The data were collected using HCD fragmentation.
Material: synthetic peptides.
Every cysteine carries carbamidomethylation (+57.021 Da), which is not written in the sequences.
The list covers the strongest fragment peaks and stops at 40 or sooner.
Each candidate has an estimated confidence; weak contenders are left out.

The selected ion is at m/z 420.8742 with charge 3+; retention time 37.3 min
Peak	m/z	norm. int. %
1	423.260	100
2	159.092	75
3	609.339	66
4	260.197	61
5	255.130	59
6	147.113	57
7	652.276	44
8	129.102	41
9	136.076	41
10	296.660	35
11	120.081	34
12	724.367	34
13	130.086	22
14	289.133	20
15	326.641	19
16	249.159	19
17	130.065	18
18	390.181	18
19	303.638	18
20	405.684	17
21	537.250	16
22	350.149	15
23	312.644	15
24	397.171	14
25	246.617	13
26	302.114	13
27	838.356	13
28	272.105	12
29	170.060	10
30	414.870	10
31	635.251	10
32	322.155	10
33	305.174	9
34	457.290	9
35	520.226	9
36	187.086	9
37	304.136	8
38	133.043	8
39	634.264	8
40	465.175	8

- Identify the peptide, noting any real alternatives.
  CKTFDWYLK [almost certain, 99%]

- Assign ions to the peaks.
  120.081 imm. F, 129.102 y1-H2O, 130.086 y1-NH3, 133.043 a1, 136.076 imm. Y, 147.113 y1, 159.092 imm. W, 260.197 y2, 272.105 b2-NH3, 289.133 b2, 296.660 y4-NH3(2+), 302.114 internal DW, 305.174 y4(2+), 322.155 internal WY-CO, 326.641 b5(2+), 350.149 internal WY, 390.181 b3, 414.870 prec-H2O(3+), 423.260 y3, 465.175 internal DWY, 520.226 b4-NH3, 537.250 b4, 609.339 y4, 634.264 b5-H2O, 635.251 b5-NH3, 652.276 b5, 724.367 y5, 838.356 b6

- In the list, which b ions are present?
  b2, b3, b4, b5 and b6.

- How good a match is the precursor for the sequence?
  The mass error is -0.1 ppm, as the calculated m/z is 420.8742.

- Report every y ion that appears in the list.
  y1, y2, y3, y4 and y5.